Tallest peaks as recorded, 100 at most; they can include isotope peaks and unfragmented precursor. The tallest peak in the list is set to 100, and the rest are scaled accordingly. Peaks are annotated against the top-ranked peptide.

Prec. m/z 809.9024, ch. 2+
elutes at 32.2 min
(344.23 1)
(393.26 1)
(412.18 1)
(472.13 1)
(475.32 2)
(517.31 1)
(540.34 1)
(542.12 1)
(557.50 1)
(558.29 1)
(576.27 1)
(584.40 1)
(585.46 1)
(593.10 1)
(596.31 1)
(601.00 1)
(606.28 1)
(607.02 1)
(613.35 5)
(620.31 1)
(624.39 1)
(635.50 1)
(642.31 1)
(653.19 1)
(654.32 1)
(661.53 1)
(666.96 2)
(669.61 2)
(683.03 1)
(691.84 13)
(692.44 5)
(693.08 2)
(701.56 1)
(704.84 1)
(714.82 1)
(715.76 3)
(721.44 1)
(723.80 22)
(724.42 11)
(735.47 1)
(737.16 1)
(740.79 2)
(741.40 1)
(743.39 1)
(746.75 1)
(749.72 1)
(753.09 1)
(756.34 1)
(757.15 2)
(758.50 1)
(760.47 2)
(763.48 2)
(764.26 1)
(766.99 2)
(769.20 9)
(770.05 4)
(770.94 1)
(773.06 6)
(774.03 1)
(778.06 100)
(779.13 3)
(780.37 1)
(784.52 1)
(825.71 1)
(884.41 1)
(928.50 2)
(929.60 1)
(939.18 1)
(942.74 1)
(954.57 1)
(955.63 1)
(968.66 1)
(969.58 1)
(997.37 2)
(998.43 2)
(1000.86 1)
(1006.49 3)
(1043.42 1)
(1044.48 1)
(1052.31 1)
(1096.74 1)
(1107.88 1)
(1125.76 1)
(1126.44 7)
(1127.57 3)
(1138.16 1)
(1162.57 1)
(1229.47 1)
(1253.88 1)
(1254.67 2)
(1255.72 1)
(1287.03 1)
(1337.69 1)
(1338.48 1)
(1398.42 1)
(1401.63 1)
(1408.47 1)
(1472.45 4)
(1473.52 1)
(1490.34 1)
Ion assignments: b5 613.35, b6-H2O 692.44, y13 2+ 723.80, a7 769.20, b9 997.37, b9 isotope 998.43, y9 1006.49, b10 1126.44, b10 isotope 1127.57, b11 1254.67, b11 isotope 1255.72, b13 1472.45, b13 isotope 1473.52
First choice: (cam)-DNGIRPSSLEQM(ox)AK
Match confidence: strong
Alternatives: D(cam)NGIRPSSLEQM(ox)AK (very weak)
The peaks do not settle the modification site.
PTMs: carbamidomethylation on the N-terminus and oxidation on M12 | Elemental formula: C65H111N21O25S | Monoisotopic mass: 1617.7781 Da | Backbone bonds with an ion: 6 of 13 | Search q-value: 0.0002 | Protein: Trifunctional enzyme subunit beta, mitochondrial (Hadhb, Q99JY0) | Order not fixed by the main ion series: N2-R5, P6-L9, M12-A13

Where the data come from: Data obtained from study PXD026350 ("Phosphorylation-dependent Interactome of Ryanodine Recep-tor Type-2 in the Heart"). Species sampled: Mus musculus. Sample conditions: material: heart ventricle lysate. The peptides result from digestion with trypsin. The mass spectrometer used was LTQ Orbitrap Discovery, with CID as the fragmentation method. Fragment tolerance: 0.5 m/z.